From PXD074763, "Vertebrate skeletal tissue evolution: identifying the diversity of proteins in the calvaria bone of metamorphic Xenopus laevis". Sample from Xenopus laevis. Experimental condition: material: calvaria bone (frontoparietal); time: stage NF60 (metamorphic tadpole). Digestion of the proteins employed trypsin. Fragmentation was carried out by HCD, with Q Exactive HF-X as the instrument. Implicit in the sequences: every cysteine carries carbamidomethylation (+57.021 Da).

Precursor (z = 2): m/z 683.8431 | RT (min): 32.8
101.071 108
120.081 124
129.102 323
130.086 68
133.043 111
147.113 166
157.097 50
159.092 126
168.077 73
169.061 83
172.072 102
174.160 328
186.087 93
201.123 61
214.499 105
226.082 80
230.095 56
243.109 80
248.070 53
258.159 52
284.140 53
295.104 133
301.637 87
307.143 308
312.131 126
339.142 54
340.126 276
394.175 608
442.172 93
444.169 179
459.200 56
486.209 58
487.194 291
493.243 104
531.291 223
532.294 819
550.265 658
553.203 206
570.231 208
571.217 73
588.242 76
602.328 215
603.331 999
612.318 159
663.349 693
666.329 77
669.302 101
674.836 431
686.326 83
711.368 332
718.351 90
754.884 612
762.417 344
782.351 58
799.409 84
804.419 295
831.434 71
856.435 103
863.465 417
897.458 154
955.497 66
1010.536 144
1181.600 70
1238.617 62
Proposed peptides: {"QGGNFTVLGVSCK": "99%"}
Mods: only the fixed ones | Elemental formula: C58H95N17O19S | Intensity explained: 52% | Backbone bonds with an ion: 12 of 12 | Residues whose order the peaks leave open: none
Identified fragments: 101.071 = a1; 120.081 = imm. F; 129.102 = y1-H2O; 130.086 = y1-NH3; 133.043 = imm. C(cam); 147.113 = y1; 157.097 = internal GV; 168.077 = b2-H2O; 169.061 = b2-NH3; 172.072 = internal GN; 186.087 = b2; 201.123 = internal TV; 226.082 = b3-NH3; 243.109 = b3; 248.070 = internal SC; 307.143 = y2; 339.142 = b4-H2O; 340.126 = b4-NH3; 394.175 = y3; 486.209 = b5-H2O; 487.194 = b5-NH3; 493.243 = y4; 550.265 = y5; 588.242 = b6-NH3; 663.349 = y6; 674.836 = p-H2O++; 686.326 = b7-H2O; 762.417 = y7; 799.409 = b8-H2O; 856.435 = b9-H2O; 863.465 = y8; 955.497 = b10-H2O; 1010.536 = y9; 1181.600 = y11; 1238.617 = y12